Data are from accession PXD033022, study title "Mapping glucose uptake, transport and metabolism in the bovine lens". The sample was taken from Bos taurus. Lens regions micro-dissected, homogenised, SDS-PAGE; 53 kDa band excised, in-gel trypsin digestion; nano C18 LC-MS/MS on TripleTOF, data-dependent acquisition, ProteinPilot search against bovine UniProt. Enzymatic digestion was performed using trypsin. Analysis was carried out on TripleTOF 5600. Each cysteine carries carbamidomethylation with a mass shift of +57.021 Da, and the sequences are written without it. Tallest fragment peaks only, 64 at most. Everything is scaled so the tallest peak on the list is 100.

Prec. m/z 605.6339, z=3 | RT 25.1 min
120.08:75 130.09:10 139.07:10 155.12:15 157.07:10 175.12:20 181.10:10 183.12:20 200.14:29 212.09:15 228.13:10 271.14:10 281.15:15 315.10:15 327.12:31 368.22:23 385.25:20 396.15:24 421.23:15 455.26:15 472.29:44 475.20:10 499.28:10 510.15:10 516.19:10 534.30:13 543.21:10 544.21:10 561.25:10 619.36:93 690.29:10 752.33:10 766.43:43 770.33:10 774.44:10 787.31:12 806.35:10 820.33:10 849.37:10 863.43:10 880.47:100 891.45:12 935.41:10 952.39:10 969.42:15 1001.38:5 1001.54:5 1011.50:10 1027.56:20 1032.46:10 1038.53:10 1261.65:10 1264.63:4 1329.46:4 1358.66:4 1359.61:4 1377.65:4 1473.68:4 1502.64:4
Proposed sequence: QVPNDSFFNFFSPLR
Reliability: 0.99
Chemical formula: C86H119N21O23; Monoisotopic mass: 1813.8788 Da; Precursor mass error: +0.6 ppm; Bonds covered: 9 of 14; Source protein: Nucleosome assembly protein 1-like 4 (NAP1L4, Q2TA40); Residues: 283-297; Species: Bos taurus; Measured neutral mass: 1813.880 Da
Ions assigned: 120.08 = imm(F) | 175.12 = y1+ | 200.14 = a2+ | 228.13 = b2+ | 368.22 = y3-NH3+ | 385.25 = y3+ | 455.26 = y4-NH3+ | 472.29 = y4+ | 619.36 = y5+ | 766.43 = y6+ | 770.33 = b7-H2O+ | 863.43 = y7-NH3+ | 880.47 = y7+ | 935.41 = b8+ | 1027.56 = y8+ | 1032.46 = b9-NH3+ | 1261.65 = y10+ | 1358.66 = y11-H2O+ | 1473.68 = y12-NH3+